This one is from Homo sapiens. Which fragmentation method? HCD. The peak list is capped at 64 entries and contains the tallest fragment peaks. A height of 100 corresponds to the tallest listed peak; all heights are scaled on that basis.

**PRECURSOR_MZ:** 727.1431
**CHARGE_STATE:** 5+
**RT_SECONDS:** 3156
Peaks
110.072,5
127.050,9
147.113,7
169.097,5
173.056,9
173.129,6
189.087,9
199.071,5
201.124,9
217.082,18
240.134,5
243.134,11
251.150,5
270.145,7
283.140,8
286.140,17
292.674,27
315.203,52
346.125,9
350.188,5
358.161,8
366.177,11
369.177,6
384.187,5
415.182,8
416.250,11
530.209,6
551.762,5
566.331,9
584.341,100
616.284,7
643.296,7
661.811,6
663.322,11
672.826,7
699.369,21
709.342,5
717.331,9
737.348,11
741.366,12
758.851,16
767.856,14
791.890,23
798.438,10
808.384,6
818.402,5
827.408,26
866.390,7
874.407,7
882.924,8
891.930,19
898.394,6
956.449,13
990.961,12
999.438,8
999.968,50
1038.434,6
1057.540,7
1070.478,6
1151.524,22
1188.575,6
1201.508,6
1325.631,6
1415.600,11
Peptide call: GDLEDLEEHLPGQTVSEEATGVHMMQVDPATPAK, 99%
Theoretical neutral mass: 3630.6818 Da
Precursor error: -0.7 ppm
Cleavages seen: 24 of 33
Observed mass: 3630.679 Da
Annotated peaks:
mz,ion
147.113,y(1)
315.203,y(3)
416.250,y(4)
584.341,y(6)
292.674,y(6)(2+)
699.369,y(7)
350.188,y(7)(2+)
798.438,y(8)
1057.540,y(10)
1188.575,y(11)
1325.631,y(12)
663.322,y(12)(2+)
741.366,y(14)(2+)
791.890,y(15)(2+)
827.408,y(16)(2+)
891.930,y(17)(2+)
956.449,y(18)(2+)
999.968,y(19)(2+)
173.056,b(2)
286.140,b(3)
415.182,b(4)
530.209,b(5)
643.296,b(6)
1038.434,b(9)
1151.524,b(10)
717.331,b(13)(2+)
767.856,b(14)(2+)
201.124,y(2)-17
566.331,y(6)-18
818.402,y(16)-18(2+)
882.924,y(17)-18(2+)
990.961,y(19)-18(2+)
758.851,b(14)-18(2+)
808.384,b(15)-18(2+)
169.097,PA internal
189.087,SE-28 internal
199.071,SE-18 internal
217.082,SE internal
243.134,LE internal
251.150,HL internal
270.145,PAT internal
283.140,PGQ internal
346.125,SEE internal
358.161,DLE internal
384.187,PGQT internal
110.072,imm. H